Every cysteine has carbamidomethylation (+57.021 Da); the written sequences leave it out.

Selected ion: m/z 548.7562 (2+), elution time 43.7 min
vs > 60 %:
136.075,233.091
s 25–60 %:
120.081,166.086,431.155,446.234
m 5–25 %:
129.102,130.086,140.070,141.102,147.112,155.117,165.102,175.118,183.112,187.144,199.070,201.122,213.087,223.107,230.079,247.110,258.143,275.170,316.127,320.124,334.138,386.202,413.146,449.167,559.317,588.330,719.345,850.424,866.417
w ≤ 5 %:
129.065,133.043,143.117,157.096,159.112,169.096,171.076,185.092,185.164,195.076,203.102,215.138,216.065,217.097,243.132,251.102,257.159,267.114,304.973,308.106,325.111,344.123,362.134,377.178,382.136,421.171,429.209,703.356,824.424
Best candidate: ETFCLPSSR [99%]
Mods: only the fixed ones
Formula: C46H73N13O16S
Theoretical neutral mass: 1095.5019 Da
Error: -3.7 ppm
Intensity explained: 19%
Backbone bonds with an ion: 5 of 8
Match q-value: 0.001
Protein: G2 and S phase-expressed protein 1 (Gtse1, Q8R080)
Precursor neutral mass: 1095.498 Da
Stretches of unproven order: E1-T2, P6-S8
Marked peaks: 120.081 -> immonium F, 133.043 -> immonium C(cam), 175.118 -> y(1), 203.102 -> a(2), 213.087 -> b(2)-H2O, 429.209 -> y(4)-NH3, 446.234 -> y(4), 559.317 -> y(5), 719.345 -> y(6), 866.417 -> y(7)

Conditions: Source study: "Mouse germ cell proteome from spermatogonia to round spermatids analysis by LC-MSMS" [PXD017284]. Species sampled: Mus musculus. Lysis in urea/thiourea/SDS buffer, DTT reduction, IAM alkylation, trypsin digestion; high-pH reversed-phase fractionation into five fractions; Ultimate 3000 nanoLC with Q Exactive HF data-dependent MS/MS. The sample: material: male germ cells; fraction: fraction 2. The protein sample was treated with trypsin for digestion. Note that the data were acquired on Q Exactive HF with HCD fragmentation.